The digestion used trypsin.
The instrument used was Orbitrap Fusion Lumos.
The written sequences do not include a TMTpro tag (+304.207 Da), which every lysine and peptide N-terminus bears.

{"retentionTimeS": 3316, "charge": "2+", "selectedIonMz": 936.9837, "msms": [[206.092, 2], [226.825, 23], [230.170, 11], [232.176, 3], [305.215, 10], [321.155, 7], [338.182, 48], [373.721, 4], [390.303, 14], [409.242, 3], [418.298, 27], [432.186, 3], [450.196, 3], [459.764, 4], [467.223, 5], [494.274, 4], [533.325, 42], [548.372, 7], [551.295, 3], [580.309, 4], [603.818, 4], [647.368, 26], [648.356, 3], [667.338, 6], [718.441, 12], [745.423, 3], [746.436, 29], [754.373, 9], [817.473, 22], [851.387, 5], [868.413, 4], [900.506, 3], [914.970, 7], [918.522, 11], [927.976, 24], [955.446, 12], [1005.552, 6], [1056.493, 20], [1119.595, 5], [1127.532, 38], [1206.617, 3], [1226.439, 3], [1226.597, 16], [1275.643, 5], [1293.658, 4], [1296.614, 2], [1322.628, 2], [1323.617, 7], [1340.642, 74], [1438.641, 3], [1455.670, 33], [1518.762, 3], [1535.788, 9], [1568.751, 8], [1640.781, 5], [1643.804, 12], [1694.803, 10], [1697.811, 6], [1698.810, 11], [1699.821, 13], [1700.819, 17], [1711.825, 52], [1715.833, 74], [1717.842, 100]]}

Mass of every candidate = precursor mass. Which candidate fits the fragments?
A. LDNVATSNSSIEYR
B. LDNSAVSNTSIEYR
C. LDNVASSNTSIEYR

It's A: LDNVATSNSSIEYR. Matched ions (b and y): 23 for A, 13 for B and 17 for C.

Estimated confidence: very strong, 99%
Peak assignments: y_12 1340.642; y_2 338.182; b_2 533.325; y_10 1127.532; y_13 1455.670; b_4 746.436; b_1 418.298; b_3 647.368; prec-18(2+) 927.976; b_5 817.473; y_9 1056.493; y_11 1226.597; a_1 390.303; a_4 718.441; y_8 955.446; b_6 918.522; cleaved tag 305.215; b_12 1535.788; y_6 754.373; y_2-17 321.155; y_12-17 1323.617; y_5 667.338; b_7 1005.552; y_3 467.223; y_7-17 851.387; b_10-18 1275.643; b_8 1119.595; y_4 580.309; y_7 868.413; b_10 1293.658; b_6-18 900.506; b_12-17 1518.762; y_13-17 1438.641; b_9 1206.617; y_3-17 450.196; y_12-18 1322.628